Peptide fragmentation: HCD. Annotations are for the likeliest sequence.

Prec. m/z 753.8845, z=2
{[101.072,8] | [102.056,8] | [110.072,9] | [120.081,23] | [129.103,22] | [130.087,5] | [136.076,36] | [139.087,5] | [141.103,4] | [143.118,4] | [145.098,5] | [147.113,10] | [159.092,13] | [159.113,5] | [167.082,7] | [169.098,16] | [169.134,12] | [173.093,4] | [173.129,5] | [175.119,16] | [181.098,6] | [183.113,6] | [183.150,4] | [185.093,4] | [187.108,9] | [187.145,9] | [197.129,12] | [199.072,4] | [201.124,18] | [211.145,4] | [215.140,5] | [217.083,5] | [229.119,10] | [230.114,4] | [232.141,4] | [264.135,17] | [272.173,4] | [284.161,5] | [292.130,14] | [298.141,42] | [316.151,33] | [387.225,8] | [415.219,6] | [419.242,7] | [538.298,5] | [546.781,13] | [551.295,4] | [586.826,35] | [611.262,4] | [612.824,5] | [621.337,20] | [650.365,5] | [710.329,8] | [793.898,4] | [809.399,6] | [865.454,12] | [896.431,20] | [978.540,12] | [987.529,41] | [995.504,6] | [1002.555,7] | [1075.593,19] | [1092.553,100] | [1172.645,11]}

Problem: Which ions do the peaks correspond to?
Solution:
E immonium: 102.056
F immonium: 120.081
a2: 159.113
b2-H2O: 169.098
y1: 175.119
b2: 187.108
internal-PVS: 284.161
b3-H2O: 298.141
b3: 316.151
a4: 387.225
b4: 415.219
y9^2: 546.781
y4: 611.262
y5: 710.329
y6: 809.399
y7: 896.431
y8: 995.504
y9: 1092.553

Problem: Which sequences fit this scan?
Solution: VSEVPVSVVEC[+57.0215]FR - near certain, 99%

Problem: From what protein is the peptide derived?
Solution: Pre-rRNA-processing protein TSR1 homolog (TSR1, Q2NL82), residues 562 to 574.

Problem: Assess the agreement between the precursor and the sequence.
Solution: The m/z calculates to 753.8847, so the error is -0.2 ppm.